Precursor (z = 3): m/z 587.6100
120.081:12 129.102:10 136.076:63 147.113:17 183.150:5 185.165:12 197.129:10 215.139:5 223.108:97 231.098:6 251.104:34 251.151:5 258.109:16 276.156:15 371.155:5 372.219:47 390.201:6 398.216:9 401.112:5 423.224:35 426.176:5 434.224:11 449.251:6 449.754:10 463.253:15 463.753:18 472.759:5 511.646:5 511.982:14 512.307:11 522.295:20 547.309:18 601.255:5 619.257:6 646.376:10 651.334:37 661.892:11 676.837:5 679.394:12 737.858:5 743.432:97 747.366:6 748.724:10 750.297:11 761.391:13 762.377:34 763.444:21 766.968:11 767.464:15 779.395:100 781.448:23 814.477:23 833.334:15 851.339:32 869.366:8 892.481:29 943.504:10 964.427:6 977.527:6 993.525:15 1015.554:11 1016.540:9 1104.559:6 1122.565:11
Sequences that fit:
1. SYSATEETLQEVFEK (90%)
Monoisotopic mass: 1759.8152 Da
Share of listed intensity explained: 56%
Protein match: Nucleolin (NCL, P19338)
Protein positions: 494-508
Organism: Homo sapiens
Precursor neutral mass: 1759.808 Da
What each peak is: 779.40 [y6+] | 223.11 [a2+] | 136.08 [imm Y] | 651.33 [y5+] | 423.22 [y3+] | 762.38 [y6-NH3+] | 251.10 [b2+] | 851.34 [b8-H2O+] | 892.48 [y7+] | 522.30 [y4+] | 147.11 [y1+] | 258.11 [internal QE] | 993.53 [y8+] | 276.16 [y2+] | 761.39 [y6-H2O+] | 120.08 [imm F] | 1122.57 [y9+] | 750.30 [b7-H2O+] | 197.13 [internal TL-H2O] | 129.10 [y1-H2O+] | 869.37 [b8+] | 1104.56 [y9-H2O+] | 964.43 [b9-H2O+] | 231.10 [internal TE] | 390.20 [y6++] | 676.84 [y11++] | 215.14 [internal TL]

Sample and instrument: The biological source of the sample is Homo sapiens. Fragmentation technique: HCD.